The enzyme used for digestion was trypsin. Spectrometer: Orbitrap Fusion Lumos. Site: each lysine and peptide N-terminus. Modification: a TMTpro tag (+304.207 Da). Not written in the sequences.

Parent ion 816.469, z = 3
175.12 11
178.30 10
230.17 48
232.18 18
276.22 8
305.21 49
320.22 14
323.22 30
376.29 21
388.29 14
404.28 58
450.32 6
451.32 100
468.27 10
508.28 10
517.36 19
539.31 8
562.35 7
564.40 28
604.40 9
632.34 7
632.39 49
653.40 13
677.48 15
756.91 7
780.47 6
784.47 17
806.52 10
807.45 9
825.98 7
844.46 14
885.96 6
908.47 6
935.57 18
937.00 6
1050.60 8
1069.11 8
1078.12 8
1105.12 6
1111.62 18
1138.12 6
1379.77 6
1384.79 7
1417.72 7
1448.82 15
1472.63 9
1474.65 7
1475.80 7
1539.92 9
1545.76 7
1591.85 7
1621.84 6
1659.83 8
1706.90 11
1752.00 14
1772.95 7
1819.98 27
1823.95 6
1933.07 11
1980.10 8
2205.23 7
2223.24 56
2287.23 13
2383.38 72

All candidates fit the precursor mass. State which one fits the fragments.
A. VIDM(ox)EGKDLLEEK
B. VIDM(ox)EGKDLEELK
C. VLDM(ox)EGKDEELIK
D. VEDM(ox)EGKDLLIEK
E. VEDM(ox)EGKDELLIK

Chosen: C (VLDM(ox)EGKDEELIK).

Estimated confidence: 99%
What each peak is: 305.21: cleaved tag, 376.29: a1, 404.28: b1, 451.32: y1, 517.36: b2, 564.40: y2, 604.40: a3, 632.39: b3, 677.48: y3, 756.91: b8(2+), 806.52: y4, 825.98: y9-18(2+), 844.46: b5-64, 885.96: b10(2+), 908.47: b5, 935.57: y5, 1050.60: y6, 1379.77: b7-18, 1448.82: b8-64, 1539.92: y8, 1706.90: b10-64, 1752.00: y10-64, 1819.98: b11-64, 1933.07: b12-64, 1980.10: y12-64